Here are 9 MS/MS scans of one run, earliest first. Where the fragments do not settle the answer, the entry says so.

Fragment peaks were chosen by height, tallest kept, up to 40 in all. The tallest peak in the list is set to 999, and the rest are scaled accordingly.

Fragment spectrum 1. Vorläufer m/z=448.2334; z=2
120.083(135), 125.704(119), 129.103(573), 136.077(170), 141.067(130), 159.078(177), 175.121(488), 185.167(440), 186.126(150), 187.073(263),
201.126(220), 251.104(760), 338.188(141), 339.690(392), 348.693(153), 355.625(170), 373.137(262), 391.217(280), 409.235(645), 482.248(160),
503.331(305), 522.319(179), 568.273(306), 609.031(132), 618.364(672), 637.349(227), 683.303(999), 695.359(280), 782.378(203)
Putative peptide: LVDTEYR (0.90)
Cleavages seen: 5 of 6
Matched peaks: 136.077 Y immonium, 175.121 y1, 185.167 a2, 338.188 y2, 568.273 y4, 683.303 y5, 782.378 y6

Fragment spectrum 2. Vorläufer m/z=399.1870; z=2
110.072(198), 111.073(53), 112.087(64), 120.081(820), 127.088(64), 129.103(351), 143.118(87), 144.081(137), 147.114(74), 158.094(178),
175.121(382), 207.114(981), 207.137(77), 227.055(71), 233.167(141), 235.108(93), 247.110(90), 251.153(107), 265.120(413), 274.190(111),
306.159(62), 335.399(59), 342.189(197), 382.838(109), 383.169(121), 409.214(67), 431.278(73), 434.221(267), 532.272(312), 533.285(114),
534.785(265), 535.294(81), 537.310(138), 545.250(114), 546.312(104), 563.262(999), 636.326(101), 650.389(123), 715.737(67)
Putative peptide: unassigned

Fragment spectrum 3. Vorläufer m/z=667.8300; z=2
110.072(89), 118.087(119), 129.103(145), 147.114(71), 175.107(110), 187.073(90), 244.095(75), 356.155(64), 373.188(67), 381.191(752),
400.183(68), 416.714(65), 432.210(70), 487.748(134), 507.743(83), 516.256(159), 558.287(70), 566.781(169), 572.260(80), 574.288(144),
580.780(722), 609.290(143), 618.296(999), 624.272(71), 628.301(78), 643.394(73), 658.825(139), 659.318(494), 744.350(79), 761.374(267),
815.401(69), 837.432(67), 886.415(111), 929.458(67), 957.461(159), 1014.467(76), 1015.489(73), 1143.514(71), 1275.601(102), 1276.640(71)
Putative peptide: RGRFEDAAAGEGV (0.98)
Cleavages seen: 7 of 12
Matched peaks: 118.087 y1, 175.107 y2, 187.073 int DA, 244.095 int GEG, 381.191 b6^2, 416.714 b7^2, 432.210 y5, 487.748 b9^2, 507.743 b10-NH3^2, 516.256 b10^2, 574.288 y7, 580.780 b11^2, 609.290 b12^2, 658.825 prec-H2O^2, 659.318 prec-NH3^2, 744.350 b6-NH3, 761.374 b6, 886.415 b8-NH3, 957.461 b9-NH3

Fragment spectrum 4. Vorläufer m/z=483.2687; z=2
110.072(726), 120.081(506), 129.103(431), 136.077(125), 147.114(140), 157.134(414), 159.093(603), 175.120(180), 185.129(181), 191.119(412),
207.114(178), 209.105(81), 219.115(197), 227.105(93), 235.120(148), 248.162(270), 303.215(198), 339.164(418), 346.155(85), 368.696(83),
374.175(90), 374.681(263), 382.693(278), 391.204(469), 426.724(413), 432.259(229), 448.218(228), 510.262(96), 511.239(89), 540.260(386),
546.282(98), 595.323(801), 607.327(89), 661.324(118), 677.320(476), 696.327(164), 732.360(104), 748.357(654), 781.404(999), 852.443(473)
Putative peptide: LAWYEKR (0.98)
Cleavages seen: 6 of 6
Matched peaks: 136.077 Y immonium, 157.134 a2, 159.093 W immonium, 175.120 y1, 185.129 b2, 303.215 y2, 382.693 y5-NH3^2, 391.204 y5^2, 426.724 y6^2, 432.259 y3, 595.323 y4, 781.404 y5, 852.443 y6

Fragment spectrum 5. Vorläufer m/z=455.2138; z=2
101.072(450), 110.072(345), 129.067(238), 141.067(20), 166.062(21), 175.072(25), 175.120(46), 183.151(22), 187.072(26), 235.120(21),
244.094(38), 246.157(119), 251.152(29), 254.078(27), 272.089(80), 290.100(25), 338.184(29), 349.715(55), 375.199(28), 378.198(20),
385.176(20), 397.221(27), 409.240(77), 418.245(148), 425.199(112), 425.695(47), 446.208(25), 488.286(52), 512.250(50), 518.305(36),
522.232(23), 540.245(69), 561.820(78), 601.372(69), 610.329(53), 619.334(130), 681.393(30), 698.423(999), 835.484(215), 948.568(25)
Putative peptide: unidentified
Part of the spectrum fits: GADSSIHPLLEAR/3 at m/z 455.91, with 129.067 b2, 175.120 y1, 244.094 b3, 246.157 y2, 375.199 y3, 488.286 y4, 698.423 y6, 835.484 y7, 948.568 y8

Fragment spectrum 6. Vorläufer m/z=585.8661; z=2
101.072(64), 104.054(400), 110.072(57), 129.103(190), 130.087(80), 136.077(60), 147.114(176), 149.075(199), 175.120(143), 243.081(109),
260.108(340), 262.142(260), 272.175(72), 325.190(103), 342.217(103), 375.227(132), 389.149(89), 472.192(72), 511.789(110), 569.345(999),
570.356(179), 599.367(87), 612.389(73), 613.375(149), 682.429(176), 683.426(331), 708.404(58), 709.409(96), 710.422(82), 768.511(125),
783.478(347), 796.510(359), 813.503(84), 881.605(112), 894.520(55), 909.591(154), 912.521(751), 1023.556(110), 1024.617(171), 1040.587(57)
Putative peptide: RLGATLAIIDK (0.85)
Cleavages seen: 5 of 10
Matched peaks: 129.103 y1-H2O, 130.087 y1-NH3, 147.114 y1, 262.142 y2, 342.217 b7^2, 375.227 y3, 612.389 b6, 683.426 b7, 768.511 a8, 796.510 b8, 881.605 a9, 909.591 b9, 1024.617 b10
Likely interfering peptide: MQETLPLSPR/2 at m/z 586.31, with 175.120 y1, 260.108 b2, 272.175 y2, 389.149 b3, 569.345 y5, 682.429 y6, 783.478 y7, 912.521 y8, 1040.587 y9

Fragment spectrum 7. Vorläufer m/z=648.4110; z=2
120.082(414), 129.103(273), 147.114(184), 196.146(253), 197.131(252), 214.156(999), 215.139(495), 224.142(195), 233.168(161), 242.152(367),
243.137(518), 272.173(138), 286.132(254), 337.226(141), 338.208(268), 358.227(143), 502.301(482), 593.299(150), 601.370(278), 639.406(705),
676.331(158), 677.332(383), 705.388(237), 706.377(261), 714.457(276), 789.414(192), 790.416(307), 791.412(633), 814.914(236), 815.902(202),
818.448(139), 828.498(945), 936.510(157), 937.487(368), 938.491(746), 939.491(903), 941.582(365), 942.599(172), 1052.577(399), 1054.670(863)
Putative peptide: QILINLVGNAIK (0.98)
Cleavages seen: 7 of 11
Matched peaks: 129.103 y1-H2O, 147.114 y1, 214.156 a2, 224.142 b2-H2O, 242.152 b2, 337.226 b3-H2O, 338.208 b3-NH3, 502.301 y5, 601.370 y6, 639.406 prec-H2O^2, 714.457 y7, 828.498 y8, 941.582 y9, 1054.670 y10

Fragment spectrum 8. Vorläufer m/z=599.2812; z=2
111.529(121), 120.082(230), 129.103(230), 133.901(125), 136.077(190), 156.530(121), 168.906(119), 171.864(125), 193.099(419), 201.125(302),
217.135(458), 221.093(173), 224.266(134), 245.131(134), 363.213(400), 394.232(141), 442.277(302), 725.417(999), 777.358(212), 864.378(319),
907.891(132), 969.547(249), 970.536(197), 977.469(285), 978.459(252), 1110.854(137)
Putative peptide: YGVDVSMDSPK (0.35)
Matched peaks: 129.103 y1-H2O, 136.077 Y immonium, 193.099 a2, 221.093 b2, 977.469 y9

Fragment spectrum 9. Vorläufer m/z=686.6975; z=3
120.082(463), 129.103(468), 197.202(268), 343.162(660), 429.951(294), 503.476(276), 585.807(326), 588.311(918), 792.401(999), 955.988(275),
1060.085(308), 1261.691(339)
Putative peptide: LNDIVAQGVADGLGFGEAVGR (0.60)
Matched peaks: 120.082 F immonium, 343.162 b3, 588.311 y6, 792.401 y8

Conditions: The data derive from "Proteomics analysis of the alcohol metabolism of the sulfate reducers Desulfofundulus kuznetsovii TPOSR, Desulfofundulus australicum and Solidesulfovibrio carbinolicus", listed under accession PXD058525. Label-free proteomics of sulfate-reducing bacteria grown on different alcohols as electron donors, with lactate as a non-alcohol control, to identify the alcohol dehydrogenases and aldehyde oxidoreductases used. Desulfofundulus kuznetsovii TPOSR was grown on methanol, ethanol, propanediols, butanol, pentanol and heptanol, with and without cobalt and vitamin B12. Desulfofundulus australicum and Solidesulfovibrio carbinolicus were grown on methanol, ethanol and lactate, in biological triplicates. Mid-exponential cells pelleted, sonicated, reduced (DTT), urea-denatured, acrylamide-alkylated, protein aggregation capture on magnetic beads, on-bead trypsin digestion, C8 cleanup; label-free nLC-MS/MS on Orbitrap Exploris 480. Sample details: material: cells; genotype: wild type; treatment: electron donor: ethanol; dose: 20 mM; medium: sulfate basal medium with cobalt and vitamin B12; time: mid-exponential phase. The digestion used trypsin. Fragmentation by HCD; spectra measured on Orbitrap Exploris 480.